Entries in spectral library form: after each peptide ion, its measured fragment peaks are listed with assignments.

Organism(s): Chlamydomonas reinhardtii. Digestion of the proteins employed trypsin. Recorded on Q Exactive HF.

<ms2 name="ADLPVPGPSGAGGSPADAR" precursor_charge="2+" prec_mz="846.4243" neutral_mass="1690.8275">
<productMz>154.12 155.08 169.10 169.13 175.12 197.13 213.05 240.10 241.08 246.16 259.09 282.14 299.16 312.12 321.16 328.11 369.14 389.25 396.21 414.24 439.23 457.15 467.22 504.28 521.75 528.19 529.27 550.26 575.31 584.35 589.78 598.78 606.31 655.38 657.23 658.35 673.32 700.40 722.35 724.89 726.42 730.35 744.89 753.91 771.43 801.38 824.54 835.43 858.40 944.47 945.43 951.41 969.58 985.50 1033.56 1042.49 1056.53 1099.52 1118.67 1169.62 1196.56 1211.62 1224.64 1234.63</productMz>
<abundance>14 6 6 12 11 5 11 5 4 36 5 7 15 4 4 5 5 8 19 10 4 9 5 4 21 6 8 9 11 6 5 88 5 4 5 8 7 28 13 5 6 24 5 13 11 7 4 13 14 5 8 25 8 9 8 10 5 11 10 4 100 16 12 4</abundance>
<ann>"" "internal-PG" "internal-PA" "internal-PV-CO" "y1+" "internal-PV" "" "" "" "y2+" "" "b3-H2O+" "" "" "" "" "" "" "" "" "" "" "internal-PGPSGA" "" "y12++" "" "y5+" "y13++" "b6-H2O+" "" "y14-H2O++" "y14++" "" "" "" "" "y7+" "" "" "" "" "y8+" "" "" "" "y9+" "" "" "y10+" "b11-H2O+" "y11+" "" "" "" "" "y12+" "" "y13+" "" "" "y14+" "" "" ""</ann>
</ms2>
Confidence in the match: 99%